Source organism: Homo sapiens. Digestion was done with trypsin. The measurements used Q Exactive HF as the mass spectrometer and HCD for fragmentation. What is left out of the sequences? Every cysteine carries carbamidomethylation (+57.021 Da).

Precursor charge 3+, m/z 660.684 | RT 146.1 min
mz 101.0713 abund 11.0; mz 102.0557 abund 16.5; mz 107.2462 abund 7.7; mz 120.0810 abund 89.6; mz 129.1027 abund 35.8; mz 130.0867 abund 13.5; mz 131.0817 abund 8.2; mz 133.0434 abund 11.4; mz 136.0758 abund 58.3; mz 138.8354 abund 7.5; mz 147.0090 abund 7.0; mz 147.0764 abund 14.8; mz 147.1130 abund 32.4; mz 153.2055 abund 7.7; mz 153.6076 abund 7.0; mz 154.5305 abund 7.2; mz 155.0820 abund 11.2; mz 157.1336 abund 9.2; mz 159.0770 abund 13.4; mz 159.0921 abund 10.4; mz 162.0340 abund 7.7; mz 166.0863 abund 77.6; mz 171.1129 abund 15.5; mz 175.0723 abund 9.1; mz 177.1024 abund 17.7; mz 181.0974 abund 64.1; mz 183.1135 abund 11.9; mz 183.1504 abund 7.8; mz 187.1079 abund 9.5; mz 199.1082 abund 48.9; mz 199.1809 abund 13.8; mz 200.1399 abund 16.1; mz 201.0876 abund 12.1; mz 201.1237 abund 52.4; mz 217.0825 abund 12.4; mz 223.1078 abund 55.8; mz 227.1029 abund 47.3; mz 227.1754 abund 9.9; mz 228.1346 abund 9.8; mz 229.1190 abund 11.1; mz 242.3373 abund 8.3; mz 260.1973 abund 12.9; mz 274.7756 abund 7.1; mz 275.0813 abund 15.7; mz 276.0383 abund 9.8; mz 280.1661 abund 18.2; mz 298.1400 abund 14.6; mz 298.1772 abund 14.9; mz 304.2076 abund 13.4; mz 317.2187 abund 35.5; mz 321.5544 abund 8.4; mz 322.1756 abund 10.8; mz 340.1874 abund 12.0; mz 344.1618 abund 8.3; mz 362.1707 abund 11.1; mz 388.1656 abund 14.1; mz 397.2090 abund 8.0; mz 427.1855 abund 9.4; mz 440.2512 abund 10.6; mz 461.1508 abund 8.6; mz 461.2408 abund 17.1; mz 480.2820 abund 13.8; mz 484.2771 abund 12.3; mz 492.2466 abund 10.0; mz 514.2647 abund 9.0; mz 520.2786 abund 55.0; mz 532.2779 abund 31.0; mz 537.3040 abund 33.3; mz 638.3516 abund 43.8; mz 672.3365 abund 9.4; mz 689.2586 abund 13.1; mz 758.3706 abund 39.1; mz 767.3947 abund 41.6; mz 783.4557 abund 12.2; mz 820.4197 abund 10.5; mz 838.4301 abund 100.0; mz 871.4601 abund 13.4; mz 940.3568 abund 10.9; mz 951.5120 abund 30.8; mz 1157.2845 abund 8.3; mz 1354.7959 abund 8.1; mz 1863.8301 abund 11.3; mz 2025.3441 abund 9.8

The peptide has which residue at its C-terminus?
Lysine [K].

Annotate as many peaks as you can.
y8+ 838.43, imm(Y) 136.08, y5-NH3+ 520.28, y6+ 638.35, y7+ 767.39, y1-H2O+ 129.10, y3+ 317.22, y5+ 537.30, y1+ 147.11, int(PTYVA) 532.28, y9+ 951.51, int(PTYV) 461.24, imm(E) 102.06, int(APE) 298.14, y4+ 480.28, y1-NH3+ 130.09, b2+ 159.08, y2+ 260.20, int(PEI) 340.19, int(PTY) 362.17, int(PEI-H2O) 322.18, y8-H2O+ 820.42, a3+ 228.13, b7-H2O+ 672.34, int(PTY-H2O) 344.16, a2+ 131.08, int(VAPE) 397.21

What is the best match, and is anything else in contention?
* GTPTYVAPEIIAETGYGLK | high

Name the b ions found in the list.
b2.

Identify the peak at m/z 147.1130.
The signal at m/z 147.1130 is annotated y1+: the last residue (K), charge 1+.